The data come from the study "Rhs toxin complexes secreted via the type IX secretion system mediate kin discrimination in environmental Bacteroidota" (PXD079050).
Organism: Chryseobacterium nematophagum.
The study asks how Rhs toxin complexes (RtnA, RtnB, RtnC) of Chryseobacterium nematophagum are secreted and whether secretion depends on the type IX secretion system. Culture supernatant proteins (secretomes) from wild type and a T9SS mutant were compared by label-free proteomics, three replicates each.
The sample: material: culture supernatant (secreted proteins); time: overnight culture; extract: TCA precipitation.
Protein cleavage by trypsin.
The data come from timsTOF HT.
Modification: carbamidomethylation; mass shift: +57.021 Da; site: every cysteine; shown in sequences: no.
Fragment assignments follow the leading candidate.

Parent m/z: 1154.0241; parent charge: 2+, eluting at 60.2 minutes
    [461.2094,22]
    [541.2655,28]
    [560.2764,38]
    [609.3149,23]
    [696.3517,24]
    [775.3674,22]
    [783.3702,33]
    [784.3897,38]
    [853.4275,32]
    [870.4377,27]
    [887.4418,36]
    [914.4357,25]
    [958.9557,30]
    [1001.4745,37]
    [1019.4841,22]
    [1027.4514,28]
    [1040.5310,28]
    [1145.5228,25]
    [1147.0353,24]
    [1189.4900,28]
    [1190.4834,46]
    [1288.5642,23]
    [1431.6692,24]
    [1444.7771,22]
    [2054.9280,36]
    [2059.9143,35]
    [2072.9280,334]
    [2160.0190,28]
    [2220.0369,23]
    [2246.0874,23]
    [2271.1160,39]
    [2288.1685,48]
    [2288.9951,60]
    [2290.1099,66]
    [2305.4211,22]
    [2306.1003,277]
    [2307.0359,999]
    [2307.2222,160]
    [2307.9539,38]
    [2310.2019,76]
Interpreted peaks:
y(5): 609.31
y(6) +S: 696.35
y(8) +MS: 914.44
y(10) +CD: 1189.49
y(11) +V: 1288.56
y(18): 2072.93
y(19) +F: 2220.04
b(4): 461.21
b(5) +V: 560.28
b(7) +NT: 775.37
b(9) +LM: 1019.48
y(18)-18: 2054.93
b(8)-18: 870.44
b(9)-18: 1001.47
precursor-17^2: 1145.52
precursor: 2307.04
int PEVNT: 541.27
Peptide call: SFPEVNTLMVCDMSSDIFSK
Estimated confidence: 99%
Modifications: only the fixed ones; Molecular formula: C99H155N23O34S3; Theoretical neutral mass: 2306.0269 Da; Mass error: +2.9 ppm; Share of listed intensity explained: 59%; Protein's organism: Chryseobacterium nematophagum